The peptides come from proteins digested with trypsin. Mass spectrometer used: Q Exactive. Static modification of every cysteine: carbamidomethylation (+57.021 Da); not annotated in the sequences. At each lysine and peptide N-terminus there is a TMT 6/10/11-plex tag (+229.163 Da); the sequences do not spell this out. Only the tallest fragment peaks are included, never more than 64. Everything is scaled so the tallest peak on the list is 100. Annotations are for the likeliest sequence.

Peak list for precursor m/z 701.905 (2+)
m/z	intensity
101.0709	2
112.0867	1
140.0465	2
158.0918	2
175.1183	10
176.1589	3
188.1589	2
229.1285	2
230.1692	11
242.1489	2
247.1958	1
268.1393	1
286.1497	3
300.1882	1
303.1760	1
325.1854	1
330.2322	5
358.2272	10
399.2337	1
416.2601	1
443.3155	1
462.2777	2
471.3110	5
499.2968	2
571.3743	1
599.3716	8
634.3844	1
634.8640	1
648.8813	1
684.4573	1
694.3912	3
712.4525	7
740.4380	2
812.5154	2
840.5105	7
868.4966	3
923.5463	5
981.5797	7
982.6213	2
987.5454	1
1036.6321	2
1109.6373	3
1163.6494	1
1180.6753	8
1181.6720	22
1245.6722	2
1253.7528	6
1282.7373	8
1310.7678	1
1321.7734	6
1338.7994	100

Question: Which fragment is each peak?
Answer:
mz,ion
175.12,y(1) +R
303.18,y(2) +Q
416.26,y(3) +I
358.23,b(1) +Q
471.31,b(2) +L
599.37,b(3) +Q
712.45,b(4) +L
840.51,b(5) +Q
987.55,b(6) +M[+15.9949]
158.09,y(1)-NH3
286.15,y(2)-NH3
399.23,y(3)-NH3
499.30,y(4)-CH4SO
740.44,y(6)-CH4SO
868.50,y(7)-CH4SO
981.58,y(8)-CH4SO
923.55,b(6)-CH4SO
1036.63,b(7)-CH4SO
330.23,a(1)
443.32,a(2)
571.37,a(3)
684.46,a(4)
812.52,a(5)
101.07,immonium Q
112.09,immonium R-NH3
230.17,tag ion

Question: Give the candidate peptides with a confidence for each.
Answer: QLQLQM[+15.9949]IQR, confident

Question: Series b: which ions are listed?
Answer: b1, b2, b3, b4, b5 and b6.